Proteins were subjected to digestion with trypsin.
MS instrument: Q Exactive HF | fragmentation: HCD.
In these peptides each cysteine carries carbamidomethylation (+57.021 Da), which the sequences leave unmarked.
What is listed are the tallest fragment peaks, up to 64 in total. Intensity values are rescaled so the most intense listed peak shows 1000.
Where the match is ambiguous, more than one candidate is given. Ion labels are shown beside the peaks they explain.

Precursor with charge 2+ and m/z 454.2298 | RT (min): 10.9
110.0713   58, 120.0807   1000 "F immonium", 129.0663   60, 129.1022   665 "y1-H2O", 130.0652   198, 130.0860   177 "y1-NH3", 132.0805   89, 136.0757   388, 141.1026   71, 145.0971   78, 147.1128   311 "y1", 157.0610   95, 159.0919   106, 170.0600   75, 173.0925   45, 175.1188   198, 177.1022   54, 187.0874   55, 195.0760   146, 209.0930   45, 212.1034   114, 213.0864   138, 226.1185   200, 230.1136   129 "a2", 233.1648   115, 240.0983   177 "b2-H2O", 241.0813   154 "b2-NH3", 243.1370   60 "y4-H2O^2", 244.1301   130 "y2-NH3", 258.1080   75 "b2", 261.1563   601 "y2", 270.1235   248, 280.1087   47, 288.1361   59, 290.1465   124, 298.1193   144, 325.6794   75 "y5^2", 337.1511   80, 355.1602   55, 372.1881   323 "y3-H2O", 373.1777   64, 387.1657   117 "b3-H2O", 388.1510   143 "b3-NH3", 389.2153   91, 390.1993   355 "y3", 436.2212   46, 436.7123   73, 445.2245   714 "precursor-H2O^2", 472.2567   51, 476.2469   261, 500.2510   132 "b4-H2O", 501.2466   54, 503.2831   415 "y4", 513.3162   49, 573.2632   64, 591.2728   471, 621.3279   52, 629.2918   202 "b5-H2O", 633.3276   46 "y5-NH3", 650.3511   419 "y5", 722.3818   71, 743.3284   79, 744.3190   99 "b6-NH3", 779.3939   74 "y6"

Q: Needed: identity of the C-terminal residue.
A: Lysine, i.e. K.

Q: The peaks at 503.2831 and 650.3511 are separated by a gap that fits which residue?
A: The gap equals 147.0680 and corresponds to phenylalanine (F), which has a residue mass of 147.0684.

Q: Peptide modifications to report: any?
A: Nope.

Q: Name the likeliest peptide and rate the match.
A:
1. QEFLENK 99%

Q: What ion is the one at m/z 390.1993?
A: The signal at m/z 390.1993 corresponds to y3, namely the last 3 residues (ENK), charge 1+.

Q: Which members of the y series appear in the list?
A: y1, y2, y3, y4, y5 and y6.